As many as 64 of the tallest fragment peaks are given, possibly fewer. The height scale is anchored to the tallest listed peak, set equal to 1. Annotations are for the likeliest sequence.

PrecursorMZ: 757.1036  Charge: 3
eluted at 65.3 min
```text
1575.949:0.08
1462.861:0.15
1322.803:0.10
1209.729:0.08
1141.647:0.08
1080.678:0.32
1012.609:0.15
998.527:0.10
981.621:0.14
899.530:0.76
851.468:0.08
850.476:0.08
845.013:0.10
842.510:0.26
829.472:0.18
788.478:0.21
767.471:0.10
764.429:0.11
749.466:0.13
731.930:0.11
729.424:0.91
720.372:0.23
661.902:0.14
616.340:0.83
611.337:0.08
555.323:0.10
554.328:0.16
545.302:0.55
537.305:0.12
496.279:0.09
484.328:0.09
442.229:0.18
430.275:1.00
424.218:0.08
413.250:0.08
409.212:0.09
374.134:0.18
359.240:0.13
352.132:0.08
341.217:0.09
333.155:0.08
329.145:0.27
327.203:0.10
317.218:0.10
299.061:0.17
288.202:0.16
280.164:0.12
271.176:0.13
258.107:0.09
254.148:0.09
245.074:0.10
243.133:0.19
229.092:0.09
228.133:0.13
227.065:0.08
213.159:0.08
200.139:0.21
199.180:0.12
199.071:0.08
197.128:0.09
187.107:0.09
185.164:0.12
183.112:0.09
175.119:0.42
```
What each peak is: 175.12 -> y1, 288.20 -> y2, 359.24 -> y3, 430.28 -> y4, 545.30 -> y5, 616.34 -> y6, 729.42 -> y7, 842.51 -> y8, 899.53 -> y9, 1012.61 -> y10, 1141.65 -> y11, 213.16 -> b2, 327.20 -> b3, 554.33 -> b5, 271.18 -> y2-17, 413.25 -> y4-17, 424.22 -> b4-17, 537.31 -> b5-17, 764.43 -> b8-17, 850.48 -> b9-18, 851.47 -> b9-17, 998.53 -> b10-17, 185.16 -> a2, 200.14 -> NL-28 internal, 228.13 -> NL internal, 229.09 -> NN internal, 243.13 -> LE internal, 258.11 -> ADA internal, 329.15 -> ADAA internal, 341.22 -> LGGL internal
Leading candidate: IVNNLGGLSFLELGIIADAAIR
Certainty: very strong
PTMs: none
Matched intensity: 64%
Backbone bonds with an ion: 14 of 21
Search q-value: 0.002
Precursor neutral mass: 2268.289 Da
Peptide ends: one end was not made by the enzyme

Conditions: The proteins were cleaved with trypsin. Fragmentation used: HCD.